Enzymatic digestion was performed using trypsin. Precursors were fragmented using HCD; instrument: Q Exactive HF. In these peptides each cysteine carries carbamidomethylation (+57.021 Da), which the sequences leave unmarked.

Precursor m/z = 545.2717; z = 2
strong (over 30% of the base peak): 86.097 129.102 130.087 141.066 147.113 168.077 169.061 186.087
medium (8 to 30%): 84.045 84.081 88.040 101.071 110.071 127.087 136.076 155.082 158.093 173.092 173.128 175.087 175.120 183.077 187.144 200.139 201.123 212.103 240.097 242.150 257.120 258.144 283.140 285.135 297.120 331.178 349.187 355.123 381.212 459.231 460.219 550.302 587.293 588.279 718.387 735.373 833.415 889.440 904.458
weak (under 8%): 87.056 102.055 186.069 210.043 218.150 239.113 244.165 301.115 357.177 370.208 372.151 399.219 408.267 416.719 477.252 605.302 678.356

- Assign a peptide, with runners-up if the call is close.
  ANADIQQW(ox)K - 0.90

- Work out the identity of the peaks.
  84.05 [Q-NH3 immonium] | 84.08 [K-NH3 immonium] | 86.10 [L/I immonium] | 87.06 [N immonium] | 88.04 [D immonium] | 101.07 [Q immonium] | 129.10 [y1-H2O+] | 130.09 [y1-NH3+] | 147.11 [y1+] | 158.09 [a2+] | 168.08 [b2-H2O+] | 169.06 [b2-NH3+] | 186.09 [b2+] | 239.11 [b3-H2O+] | 240.10 [b3-NH3+] | 242.15 [int. IQ] | 301.12 [int. NAD] | 331.18 [y2-H2O+] | 349.19 [y2+] | 355.12 [b4-NH3+] | 357.18 [int. DIQ] | 370.21 [int. IQQ] | 372.15 [b4+] | 460.22 [y3-NH3+] | 587.29 [y4-H2O+] | 588.28 [y4-NH3+] | 605.30 [y4+] | 718.39 [y5+] | 833.42 [y6+] | 904.46 [y7+]

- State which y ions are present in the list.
  y1, y2, y4, y5, y6 and y7.